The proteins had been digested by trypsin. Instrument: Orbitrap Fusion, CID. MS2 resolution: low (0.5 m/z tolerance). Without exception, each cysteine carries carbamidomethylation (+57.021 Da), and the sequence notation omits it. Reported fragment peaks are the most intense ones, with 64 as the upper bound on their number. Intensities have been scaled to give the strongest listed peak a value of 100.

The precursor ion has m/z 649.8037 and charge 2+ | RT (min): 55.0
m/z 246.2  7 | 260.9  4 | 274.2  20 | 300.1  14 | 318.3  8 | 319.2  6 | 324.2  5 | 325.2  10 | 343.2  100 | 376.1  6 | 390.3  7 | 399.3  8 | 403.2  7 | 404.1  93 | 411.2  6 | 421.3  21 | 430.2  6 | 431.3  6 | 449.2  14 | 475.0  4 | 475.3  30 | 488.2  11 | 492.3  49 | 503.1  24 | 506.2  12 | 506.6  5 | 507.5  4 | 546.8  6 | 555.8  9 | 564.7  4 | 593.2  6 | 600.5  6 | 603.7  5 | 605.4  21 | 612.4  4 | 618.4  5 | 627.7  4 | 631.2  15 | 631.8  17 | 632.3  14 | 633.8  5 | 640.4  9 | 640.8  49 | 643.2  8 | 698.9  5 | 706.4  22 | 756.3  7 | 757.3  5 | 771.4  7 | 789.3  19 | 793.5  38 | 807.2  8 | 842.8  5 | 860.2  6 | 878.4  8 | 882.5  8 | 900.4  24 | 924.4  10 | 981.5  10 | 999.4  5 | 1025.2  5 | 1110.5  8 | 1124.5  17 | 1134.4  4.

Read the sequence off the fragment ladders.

Precursor at m/z 649.8037 and 2+, hence neutral mass 1297.593 Da.

In the y series, reading runs from the C-terminus and begins at water plus a proton (19.018):
y2 274.2: +255.2 = a gap consistent with R + V
y3 421.3: +147.1 = a gap consistent with F, or M(+15.99)
y4 492.3: +71.0 = A
y5 605.4: +113.1 = L/I
y6 706.4: +101.0 = T
y7 793.5: +87.1 = S
y8 924.4: +130.9 = M
y9 981.5: +57.1 = G
y10 1110.5: +129.0 = E
From the final y ion to the full peptide (MH+): 188.1 = a gap consistent with G + M, or S + T

b ions: N-terminus first, starting mass one proton (1.007):
b 318.3: +317.3 = a gap consistent with M + W
b 506.2: +187.9 = a gap consistent with G + M, or S + T
b 593.2: +87.0 = S
b 807.2: +214.0 = a gap consistent with D + V, or L/I + T
b 878.4: +71.2 = A
b 1124.5: +246.1 = a gap consistent with D + M, or F + V, or M(+15.99) + V
From: last b ion; to: whole peptide (MH+ - H2O); difference: 156.1 = R

Given the precursor mass, the b ion at 1124.5 and the y ion at 274.2 break bonds that are 99.1 apart: V

The steps fix [gap 188.1]EGMSTLA[gap 147.1]VR, where a mass stands for residues that they leave open. Any L could be I.

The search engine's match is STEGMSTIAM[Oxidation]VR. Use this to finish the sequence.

ST weighs 188.080, for the gap of 188.1.
M[Oxidation] weighs 147.035, for the gap of 147.1.
Its calculated mass is 1297.601 Da, and the precursor gives 1297.593.

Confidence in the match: 0.99
Peak annotations: 274.2 y2, 300.1 b3-H2O, 318.3 b3, 403.2 y3-H2O, 421.3 y3, 475.3 y4-NH3, 488.2 b5-H2O, 492.3 y4, 506.2 b5, 555.8 y10^2, 593.2 b6, 605.4 y5, 640.8 precursor-H2O^2, 706.4 y6, 789.3 b8-H2O, 793.5 y7, 807.2 b8, 878.4 b9, 924.4 y8, 981.5 y9, 1110.5 y10, 1124.5 b11